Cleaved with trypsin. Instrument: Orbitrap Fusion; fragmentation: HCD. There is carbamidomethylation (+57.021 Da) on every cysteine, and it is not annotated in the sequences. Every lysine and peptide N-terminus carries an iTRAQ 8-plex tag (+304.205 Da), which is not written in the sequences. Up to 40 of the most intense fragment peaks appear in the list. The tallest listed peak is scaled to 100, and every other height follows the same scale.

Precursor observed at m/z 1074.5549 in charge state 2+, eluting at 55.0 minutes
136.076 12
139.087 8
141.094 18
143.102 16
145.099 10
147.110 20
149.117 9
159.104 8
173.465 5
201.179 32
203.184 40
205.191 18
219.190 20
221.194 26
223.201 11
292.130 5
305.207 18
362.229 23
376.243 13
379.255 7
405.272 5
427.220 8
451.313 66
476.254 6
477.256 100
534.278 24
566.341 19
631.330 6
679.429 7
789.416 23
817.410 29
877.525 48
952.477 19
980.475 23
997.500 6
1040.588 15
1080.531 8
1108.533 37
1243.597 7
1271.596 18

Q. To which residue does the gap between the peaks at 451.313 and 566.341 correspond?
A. Measured gap 115.028 versus residue mass 115.027: a match to aspartate (D).

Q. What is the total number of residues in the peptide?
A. Length: 13 residues.

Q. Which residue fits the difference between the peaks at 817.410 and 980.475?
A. Between the peaks lies a gap of 163.065, matching tyrosine (Y), for which the residue mass is 163.063.

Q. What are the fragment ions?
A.
136.076 → imm Y
292.130 → int. YQ
362.229 → b1
427.220 → int. PTID
451.313 → y1
477.256 → b2
534.278 → b3
566.341 → y2
631.330 → b4
679.429 → y3
789.416 → a5
817.410 → b5
877.525 → y5
952.477 → a6
980.475 → b6
1040.588 → y6
1080.531 → a7
1108.533 → b7
1243.597 → a8
1271.596 → b8

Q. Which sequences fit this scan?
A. GDGPWYQYPTIDK
Conf.: 99%
Could also be: none

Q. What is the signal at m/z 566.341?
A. m/z 566.341: y2, the last 2 residues (DK), charge 1+.

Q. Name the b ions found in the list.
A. b1, b2, b3, b4, b5, b6, b7 and b8.

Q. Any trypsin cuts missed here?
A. No missed sites.